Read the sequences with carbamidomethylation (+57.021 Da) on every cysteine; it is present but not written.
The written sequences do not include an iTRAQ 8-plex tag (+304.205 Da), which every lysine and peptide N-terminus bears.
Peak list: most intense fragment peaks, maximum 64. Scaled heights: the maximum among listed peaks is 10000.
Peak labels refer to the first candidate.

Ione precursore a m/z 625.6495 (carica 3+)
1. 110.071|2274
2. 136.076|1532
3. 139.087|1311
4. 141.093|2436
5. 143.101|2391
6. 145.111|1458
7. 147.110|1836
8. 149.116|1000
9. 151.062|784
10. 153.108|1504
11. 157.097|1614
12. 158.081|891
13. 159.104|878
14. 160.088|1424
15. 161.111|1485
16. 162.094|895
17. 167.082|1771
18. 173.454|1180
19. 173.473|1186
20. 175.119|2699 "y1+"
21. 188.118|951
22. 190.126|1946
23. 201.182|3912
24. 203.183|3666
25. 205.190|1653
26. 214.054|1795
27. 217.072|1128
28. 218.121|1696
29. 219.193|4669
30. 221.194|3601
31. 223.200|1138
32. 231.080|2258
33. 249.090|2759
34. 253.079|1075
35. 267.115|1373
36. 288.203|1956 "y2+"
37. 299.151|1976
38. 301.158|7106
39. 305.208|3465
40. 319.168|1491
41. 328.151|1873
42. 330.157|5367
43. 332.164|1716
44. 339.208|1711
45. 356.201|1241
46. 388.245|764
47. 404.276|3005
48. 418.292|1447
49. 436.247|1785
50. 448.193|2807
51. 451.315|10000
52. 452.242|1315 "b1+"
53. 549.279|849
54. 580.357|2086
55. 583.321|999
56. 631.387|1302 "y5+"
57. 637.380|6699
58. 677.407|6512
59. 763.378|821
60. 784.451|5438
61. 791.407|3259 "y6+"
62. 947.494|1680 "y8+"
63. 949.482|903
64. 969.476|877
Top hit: M[Oxidation]FSNQGVCTLEIR
Estimated confidence: good
Other contenders: nothing close
Modified residues: oxidation on M1
Elemental formula: C72[13C]7H131N22[15N]O25S2
Error: -3.5 ppm
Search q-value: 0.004
Neutral mass: 1873.927 Da
Stretches of unproven order: F2-Q5, G6-V7, T9-E11

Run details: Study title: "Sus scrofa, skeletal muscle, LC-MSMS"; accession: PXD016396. The biological source of the sample is Sus scrofa domesticus. Recorded for this sample: run type: fraction series; strain: Duroc x Landrace x Large White crossbred; material: longissimus dorsi skeletal muscle; multiplexed diets: control (1.31% lysine), lysine deficiency (0.83% lysine), lysine rescue, pooled reference; fraction: 8. Proteins were digested with trypsin. Precursors were fragmented using HCD; instrument: Orbitrap Fusion.